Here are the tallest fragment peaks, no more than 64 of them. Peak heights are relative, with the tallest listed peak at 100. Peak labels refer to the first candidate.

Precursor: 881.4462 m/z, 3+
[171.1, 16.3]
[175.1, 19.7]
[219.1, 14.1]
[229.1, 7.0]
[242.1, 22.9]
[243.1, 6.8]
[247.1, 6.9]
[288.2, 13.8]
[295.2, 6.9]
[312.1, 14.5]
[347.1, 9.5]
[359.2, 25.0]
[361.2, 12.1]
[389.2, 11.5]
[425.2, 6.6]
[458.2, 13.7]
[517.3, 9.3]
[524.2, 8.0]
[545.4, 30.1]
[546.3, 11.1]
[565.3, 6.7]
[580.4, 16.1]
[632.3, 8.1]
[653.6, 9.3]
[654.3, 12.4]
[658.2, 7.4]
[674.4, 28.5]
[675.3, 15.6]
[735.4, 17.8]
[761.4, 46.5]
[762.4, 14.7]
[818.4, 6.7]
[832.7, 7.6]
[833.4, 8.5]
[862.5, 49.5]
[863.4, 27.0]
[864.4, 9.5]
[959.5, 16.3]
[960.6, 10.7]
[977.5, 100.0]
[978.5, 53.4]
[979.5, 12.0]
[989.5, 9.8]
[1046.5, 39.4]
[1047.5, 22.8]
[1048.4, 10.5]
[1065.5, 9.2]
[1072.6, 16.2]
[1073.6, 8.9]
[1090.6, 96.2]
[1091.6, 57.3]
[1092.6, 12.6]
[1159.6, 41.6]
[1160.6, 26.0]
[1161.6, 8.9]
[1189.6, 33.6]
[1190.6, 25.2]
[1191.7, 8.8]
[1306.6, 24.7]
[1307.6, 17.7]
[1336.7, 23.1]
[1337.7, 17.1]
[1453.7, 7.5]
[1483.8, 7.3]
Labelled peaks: y1 at 175.1 | y2 at 288.2 | y3 at 359.2 | y4 at 458.2 | y5 at 545.4 | y6 at 674.4 | y7 at 761.4 | y8 at 862.5 | y9 at 977.5 | y10 at 1090.6 | y11 at 1189.6 | y12 at 1336.7 | y13 at 1483.8 | b2 at 171.1 | b3 at 242.1 | b4 at 389.2 | b5 at 517.3 | b6 at 632.3 | b7 at 735.4 | b10 at 1046.5 | b11 at 1159.6 | b11++ at 580.4 | b12 at 1306.6 | b13 at 1453.7 | b15++ at 833.4 | y9-H2O at 959.5 | y10-H2O at 1072.6 | a4 at 361.2 | y5 isotope at 546.3 | y6 isotope at 675.3 | y7 isotope at 762.4 | y8 isotope at 863.4 | y9-H2O isotope at 960.6 | y9 isotope at 978.5 | b10 isotope at 1047.5 | y10 isotope at 1091.6 | b11 isotope at 1160.6 | y11 isotope at 1190.6 | b12 isotope at 1307.6 | y12 isotope at 1337.7
Suggested sequence: AVAFQDCPVDLFFVLDTSESVALR (99%)
Modifications: none
Intensity explained: 83%
Bonds covered: 20 of 23
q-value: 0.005
Source protein: Collagen alpha-1(VI) chain (COL6A1, P12109)
Taxon: Homo sapiens
Observed mass: 2641.317 Da
Order not shown by the fragments: A1-V2, P8-D10

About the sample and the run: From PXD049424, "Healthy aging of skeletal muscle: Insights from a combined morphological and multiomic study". Biological source: Homo sapiens. Experimental condition: material: skeletal muscle biopsy; clinical group: healthy (no neuromuscular disorder); extract: whole tissue protein lysate, tryptic digest. The digesting enzyme was trypsin. Acquisition details: instrument Orbitrap Fusion Lumos, fragmentation HCD. MS2 resolution: low (0.5 m/z tolerance).